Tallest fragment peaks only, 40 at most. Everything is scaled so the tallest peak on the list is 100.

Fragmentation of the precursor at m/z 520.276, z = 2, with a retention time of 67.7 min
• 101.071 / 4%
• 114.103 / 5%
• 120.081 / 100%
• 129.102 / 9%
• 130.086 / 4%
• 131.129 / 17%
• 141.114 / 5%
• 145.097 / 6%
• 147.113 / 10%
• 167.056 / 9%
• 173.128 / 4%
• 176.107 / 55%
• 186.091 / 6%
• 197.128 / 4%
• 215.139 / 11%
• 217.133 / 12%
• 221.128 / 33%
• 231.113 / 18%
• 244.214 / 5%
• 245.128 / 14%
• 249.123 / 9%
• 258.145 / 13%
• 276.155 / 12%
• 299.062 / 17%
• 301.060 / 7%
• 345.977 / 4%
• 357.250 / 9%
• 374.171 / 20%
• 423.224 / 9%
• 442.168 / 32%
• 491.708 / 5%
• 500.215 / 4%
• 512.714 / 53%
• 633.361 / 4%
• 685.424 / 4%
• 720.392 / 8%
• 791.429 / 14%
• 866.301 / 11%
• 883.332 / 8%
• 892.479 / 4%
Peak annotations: y1 +K 147.113 | y2 +E 276.155 | y3 +F 423.224 | y5 +LP 633.361 | y6 +S 720.392 | y7 +A 791.429 | y8 +T 892.479 | b2 +FT 249.123 | y1-H2O 129.102 | y1-NH3 130.086 | y2-H2O 258.145 | b2-H2O 231.113 | a2 221.128 | PF-CO internal 217.133 | PF internal 245.128 | PFE internal 374.171 | immonium F 120.081
Sequence: FTASLPFEK [very high, 99%]
Modified residues: none
Chemical formula: C50H74N10O14
Calculated mass: 1038.5386 Da
Share of listed intensity explained: 50%
Bond coverage: 7 of 8
Measured neutral mass: 1038.537 Da
Residues whose order the peaks leave open: L5-P6

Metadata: The origin of the sample is Homo sapiens. Experimental condition: material: primary macrophages; treatment: uninfected; time: 6 h; extract: phosphopeptide enrichment (iron affinity); method: Q Exactive positive DDA top10 HCD, 110 min gradient. Acquired with HCD fragmentation.